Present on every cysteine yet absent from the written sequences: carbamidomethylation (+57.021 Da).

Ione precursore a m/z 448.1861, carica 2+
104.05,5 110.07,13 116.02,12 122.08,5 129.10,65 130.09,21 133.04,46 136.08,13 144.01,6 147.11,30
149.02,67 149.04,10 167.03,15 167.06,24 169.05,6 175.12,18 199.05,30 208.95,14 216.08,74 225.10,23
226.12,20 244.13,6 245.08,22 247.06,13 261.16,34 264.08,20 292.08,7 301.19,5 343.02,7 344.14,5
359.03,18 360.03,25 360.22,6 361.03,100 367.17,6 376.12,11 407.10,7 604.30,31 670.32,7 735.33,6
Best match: CMDEVNK - 99%
Modified residues: only the fixed ones | Molecular formula: C34H58N10O14S2 | Calculated monoisotopic mass: 894.3575 Da | Share of listed intensity explained: 35%
Fragment assignments:
y1	147.11
y2	261.16
y3	360.22
y5	604.30
y6	735.33
b2	292.08
b3	407.10
y1-H2O	129.10
y1-NH3	130.09
y2-NH3	244.13
a1	133.04
a2	264.08
internal DEV	344.14
internal MDE	376.12
Imm-M	104.05

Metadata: Taxon: Oryza sativa. The sample: material: etiolated seedlings; treatment: ethylene; dose: 10 μL/L; time: 8 h ethylene, 2-day-old seedlings; extract: GFP-Trap immunoprecipitation. The proteins were cleaved with trypsin. The instrument in this experiment was Q Exactive.